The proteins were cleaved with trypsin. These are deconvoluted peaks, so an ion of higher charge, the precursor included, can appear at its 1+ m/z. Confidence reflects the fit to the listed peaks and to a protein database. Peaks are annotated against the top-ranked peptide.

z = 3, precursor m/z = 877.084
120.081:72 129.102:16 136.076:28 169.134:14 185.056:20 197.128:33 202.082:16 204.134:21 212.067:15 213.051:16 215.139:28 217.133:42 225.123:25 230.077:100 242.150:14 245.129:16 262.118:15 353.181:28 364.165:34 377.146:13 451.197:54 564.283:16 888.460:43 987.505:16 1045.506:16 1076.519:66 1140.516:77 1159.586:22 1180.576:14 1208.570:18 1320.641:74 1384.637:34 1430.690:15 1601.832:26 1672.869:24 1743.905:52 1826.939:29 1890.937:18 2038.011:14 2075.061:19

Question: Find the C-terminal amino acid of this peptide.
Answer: K, lysine.

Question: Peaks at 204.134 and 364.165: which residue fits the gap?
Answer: The interval measures 160.031 and matches cysteine (C) with carbamidomethylation, residue mass 160.031.

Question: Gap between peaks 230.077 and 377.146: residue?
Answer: The residue matching the gap of 147.069 is phenylalanine (F), residue mass 147.068.

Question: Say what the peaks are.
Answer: 204.134 -> y2+, 364.165 -> y3+, 451.197 -> y4+, 564.283 -> y5+, 888.460 -> y8+, 1159.586 -> y10+, 1601.832 -> y14+, 1672.869 -> y15+, 1743.905 -> y16+, 1890.937 -> y17+, 2038.011 -> y18+, 230.077 -> b2+, 377.146 -> b3+, 129.102 -> y1-H2O+, 1826.939 -> y17-CH4SO+, 2075.061 -> y19-CH4SO+, 212.067 -> b2-H2O+, 213.051 -> b2-NH3+, 202.082 -> a2+, 197.128 -> TI-H2O internal, 215.139 -> TI internal, 262.118 -> NF internal, 120.081 -> imm(F)

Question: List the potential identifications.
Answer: DNFNTFM[Oxidation]AATILDRDPNLLSC[Carbamidomethyl]GK
Confidence in the match: 99%
Other possibilities: -

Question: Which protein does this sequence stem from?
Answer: NFX1-type zinc finger-containing protein 1 isoform X1 (LOC118268862, A0A9R0EJV6, Spodoptera frugiperda), residues 440 to 462 (other genes whose proteins hold it: 1).

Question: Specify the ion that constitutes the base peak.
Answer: At m/z 230.077 the ion is b2+, which denotes the first 2 residues (DN), charge 1+.